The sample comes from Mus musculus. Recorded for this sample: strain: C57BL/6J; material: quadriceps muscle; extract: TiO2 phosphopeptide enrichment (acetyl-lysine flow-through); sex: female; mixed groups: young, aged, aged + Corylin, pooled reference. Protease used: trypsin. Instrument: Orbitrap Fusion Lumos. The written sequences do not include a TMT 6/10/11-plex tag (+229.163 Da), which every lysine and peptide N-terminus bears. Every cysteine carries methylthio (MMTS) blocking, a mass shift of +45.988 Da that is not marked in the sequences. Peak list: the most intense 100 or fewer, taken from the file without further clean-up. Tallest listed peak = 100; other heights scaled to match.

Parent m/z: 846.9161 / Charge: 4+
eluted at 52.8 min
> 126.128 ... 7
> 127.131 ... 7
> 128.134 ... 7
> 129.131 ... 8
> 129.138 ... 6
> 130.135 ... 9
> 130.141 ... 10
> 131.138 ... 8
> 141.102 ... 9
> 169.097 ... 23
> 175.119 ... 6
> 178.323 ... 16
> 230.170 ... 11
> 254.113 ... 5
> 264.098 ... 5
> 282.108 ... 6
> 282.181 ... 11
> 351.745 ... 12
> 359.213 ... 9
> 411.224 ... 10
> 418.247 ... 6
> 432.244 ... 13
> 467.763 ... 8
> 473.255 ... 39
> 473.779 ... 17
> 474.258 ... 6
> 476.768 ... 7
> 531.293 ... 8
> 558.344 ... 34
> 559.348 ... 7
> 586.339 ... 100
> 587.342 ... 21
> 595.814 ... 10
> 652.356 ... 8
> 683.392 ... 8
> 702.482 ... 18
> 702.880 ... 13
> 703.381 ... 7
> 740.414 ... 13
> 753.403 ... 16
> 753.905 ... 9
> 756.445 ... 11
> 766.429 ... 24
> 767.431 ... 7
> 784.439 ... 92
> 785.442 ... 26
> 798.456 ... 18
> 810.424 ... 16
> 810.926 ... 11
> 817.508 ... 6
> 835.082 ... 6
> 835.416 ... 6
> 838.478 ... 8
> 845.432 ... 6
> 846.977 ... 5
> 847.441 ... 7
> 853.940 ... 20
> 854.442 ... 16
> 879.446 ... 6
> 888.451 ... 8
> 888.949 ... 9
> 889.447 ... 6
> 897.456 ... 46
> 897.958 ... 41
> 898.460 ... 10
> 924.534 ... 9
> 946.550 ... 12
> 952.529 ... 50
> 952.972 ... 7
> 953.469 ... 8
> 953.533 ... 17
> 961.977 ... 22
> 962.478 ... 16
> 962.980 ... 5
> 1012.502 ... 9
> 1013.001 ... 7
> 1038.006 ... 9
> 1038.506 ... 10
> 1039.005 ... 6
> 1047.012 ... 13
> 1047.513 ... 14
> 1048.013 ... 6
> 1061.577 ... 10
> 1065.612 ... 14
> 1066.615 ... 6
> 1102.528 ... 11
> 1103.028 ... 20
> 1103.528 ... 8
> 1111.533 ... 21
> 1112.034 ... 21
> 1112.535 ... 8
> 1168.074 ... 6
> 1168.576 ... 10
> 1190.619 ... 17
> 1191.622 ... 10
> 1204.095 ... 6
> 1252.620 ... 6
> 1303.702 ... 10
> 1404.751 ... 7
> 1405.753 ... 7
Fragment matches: 586.339: b3, 784.439: b5, 952.529: b7, 897.456: y14^2, 897.958: y14^2 iso1, 473.255: b2, 558.344: a3, 785.442: b5 iso1, 766.429: b5-H2O, 169.097: internal-PA, 961.977: y15^2, 1112.034: y18-H3PO4^2 iso1, 1111.533: y18-H3PO4^2, 587.342: b3 iso1, 853.940: y13^2, 702.482: y4, 1190.619: y8, 473.779: y6^2, 953.533: b7 iso1, 962.478: y15^2 iso1, 854.442: y13^2 iso1, 753.403: y11^2, 810.424: y12^2, 1047.513: y17-H3PO4^2 iso1, 1065.612: b8, 1047.012: y17-H3PO4^2, 702.880: y10^2, 351.745: y4^2, 946.550: y6, 282.181: internal-PAL, 756.445: a5, 810.926: y12^2 iso1, 230.170: intact tag, 1168.576: y19-H3PO4^2 iso1, 898.460: y14^2 iso2, 1303.702: y9, 130.141: reporter ion, 1061.577: y7, 595.814: y8^2, 1191.622: y8 iso1, 411.224: internal-PALE, 924.534: a7, 1012.502: y16^2, 888.949: y14-NH3^2, 141.102: internal-PA-CO, 753.905: y11^2 iso1, 359.213: b1, 130.135: reporter ion, 652.356: y9^2, 953.469: y15-H2O^2 iso1, 1112.535: y18-H3PO4^2 iso2, 531.293: y7^2, 129.131: reporter ion, 683.392: b4, 888.451: y14-H2O^2, 131.138: reporter ion, 128.134: reporter ion, 952.972: y15-H2O^2, 703.381: y10^2 iso1, 1404.751: y10, 767.431: b5-H2O iso1, 559.348: a3 iso1, 127.131: reporter ion, 1405.753: y10 iso1, 1013.001: y16^2 iso1, 126.128: reporter ion, 1066.615: b8 iso1, 1168.074: y19-H3PO4^2, 129.138: reporter ion, 175.119: y1, 1048.013: y17-H3PO4^2 iso2, 889.447: y14-NH3^2 iso1, 474.258: b2 iso1, 817.508: y5, 962.980: y15^2 iso2
Candidates, best first:
* ENIPTPALES(+79.97)TESSNTTIEDEDVKAR: 0.45
* ENIPTPALESTES(+79.97)SNTTIEDEDVKAR: 0.20
* ENIPTPALEST(+79.97)ESSNTTIEDEDVKAR: 0.20
* ENIPTPALESTESS(+79.97)NTTIEDEDVKAR: 0.10
Protein match: Calcium/calmodulin-dependent protein kinase II, delta (Camk2d, F6RWZ9)
Organism: Mus musculus